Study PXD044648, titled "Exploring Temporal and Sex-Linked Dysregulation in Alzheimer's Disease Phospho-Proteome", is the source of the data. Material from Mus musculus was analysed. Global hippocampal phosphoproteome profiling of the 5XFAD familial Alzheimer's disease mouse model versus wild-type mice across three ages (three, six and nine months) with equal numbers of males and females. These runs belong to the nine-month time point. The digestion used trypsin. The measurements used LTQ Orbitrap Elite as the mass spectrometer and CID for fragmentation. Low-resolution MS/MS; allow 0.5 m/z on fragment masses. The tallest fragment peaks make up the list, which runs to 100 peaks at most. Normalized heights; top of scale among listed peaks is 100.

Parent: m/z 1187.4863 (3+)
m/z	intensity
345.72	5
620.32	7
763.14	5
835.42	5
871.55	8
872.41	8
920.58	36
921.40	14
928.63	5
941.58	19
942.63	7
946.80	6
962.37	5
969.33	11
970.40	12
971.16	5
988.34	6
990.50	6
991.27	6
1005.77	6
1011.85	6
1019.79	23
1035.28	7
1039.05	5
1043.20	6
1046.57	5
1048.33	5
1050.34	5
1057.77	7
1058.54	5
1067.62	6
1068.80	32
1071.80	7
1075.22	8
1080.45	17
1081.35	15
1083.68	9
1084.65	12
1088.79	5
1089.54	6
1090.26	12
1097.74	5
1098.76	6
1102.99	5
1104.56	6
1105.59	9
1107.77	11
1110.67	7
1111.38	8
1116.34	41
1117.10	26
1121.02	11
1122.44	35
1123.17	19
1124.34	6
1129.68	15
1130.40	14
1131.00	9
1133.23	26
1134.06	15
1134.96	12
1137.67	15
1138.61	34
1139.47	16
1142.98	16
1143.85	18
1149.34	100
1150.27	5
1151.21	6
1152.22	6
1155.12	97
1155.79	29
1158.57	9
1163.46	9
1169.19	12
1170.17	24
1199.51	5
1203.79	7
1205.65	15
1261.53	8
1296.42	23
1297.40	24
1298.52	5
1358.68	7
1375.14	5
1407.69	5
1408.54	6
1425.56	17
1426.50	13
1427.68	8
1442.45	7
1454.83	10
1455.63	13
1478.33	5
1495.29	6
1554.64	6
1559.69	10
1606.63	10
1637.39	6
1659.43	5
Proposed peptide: RDT[Phospho]SSNDINGGVEPTPS[Phospho]TVST[Phospho]PS[Phospho]PSADLLGLR
Chance of being right: 0.40
Not ruled out: RDT[Phospho]SSNDINGGVEPTPST[Phospho]VST[Phospho]PS[Phospho]PSADLLGLR - 0.20; RDT[Phospho]SSNDINGGVEPTPS[Phospho]TVS[Phospho]TPS[Phospho]PSADLLGLR - 0.10
Too few site-determining ions to place the modification firmly.
Neutral mass: 3559.437 Da
Ion assignments, assuming the first: 871.55 is b8-H3PO4, 920.58 is y17-H3PO4 2+ or y16 2+, 941.58 is y9, 942.63 is y9 isotope, 969.33 is b8 or y17 2+, 1019.79 is y18 2+ or y19-H3PO4 2+, 1039.05 is b20-H3PO4 2+, 1068.80 is y19 2+, 1107.77 is y11-H3PO4, 1122.44 is b10-H2O, 1129.68 is b21-H3PO4 2+, 1133.23 is y20 2+, 1155.12 is prec-H3PO4 3+, 1205.65 is y11, 1261.53 is b23-H3PO4 2+, 1296.42 is b12 or y24 2+, 1408.54 is b13-NH3, 1425.56 is b13, 1426.50 is b13 isotope, 1455.63 is y13-H2O, 1559.69 is b29-H3PO4 2+, 1606.63 is b15-NH3, 1637.39 is b30 2+